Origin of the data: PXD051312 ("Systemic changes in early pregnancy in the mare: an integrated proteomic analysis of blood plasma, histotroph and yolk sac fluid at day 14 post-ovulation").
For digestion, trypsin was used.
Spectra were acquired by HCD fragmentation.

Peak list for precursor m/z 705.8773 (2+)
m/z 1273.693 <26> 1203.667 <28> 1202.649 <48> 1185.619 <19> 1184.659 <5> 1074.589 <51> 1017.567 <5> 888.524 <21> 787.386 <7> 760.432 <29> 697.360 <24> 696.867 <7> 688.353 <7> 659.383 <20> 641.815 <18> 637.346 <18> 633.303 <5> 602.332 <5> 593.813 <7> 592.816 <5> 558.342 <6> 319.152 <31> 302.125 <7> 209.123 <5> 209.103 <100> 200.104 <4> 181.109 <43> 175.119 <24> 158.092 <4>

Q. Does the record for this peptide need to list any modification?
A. Nope.

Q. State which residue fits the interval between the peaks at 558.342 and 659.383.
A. Difference 101.041, in line with threonine (T) (residue mass 101.048).

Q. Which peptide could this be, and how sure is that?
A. HAQGEKTTGINVR [high]

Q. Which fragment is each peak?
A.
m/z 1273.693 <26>[y(12)+] 1203.667 <28>[unknown] 1202.649 <48>[y(11)+] 1185.619 <19>[y(11)-NH3+] 1184.659 <5>[unknown] 1074.589 <51>[y(10)+] 1017.567 <5>[y(9)+] 888.524 <21>[y(8)+] 787.386 <7>[unknown] 760.432 <29>[y(7)+] 697.360 <24>[precursor-NH3++] 696.867 <7>[precursor-H2O++] 688.353 <7>[unknown] 659.383 <20>[y(6)+] 641.815 <18>[unknown] 637.346 <18>[y(12)++] 633.303 <5>[unknown] 602.332 <5>[unknown] 593.813 <7>[unknown] 592.816 <5>[unknown] 558.342 <6>[y(5)+] 319.152 <31>[b(3)-H2O+] 302.125 <7>[unknown] 209.123 <5>[unknown] 209.103 <100>[b(2)+] 200.104 <4>[AQ internal] 181.109 <43>[a(2)+] 175.119 <24>[y(1)+] 158.092 <4>[y(1)-NH3+]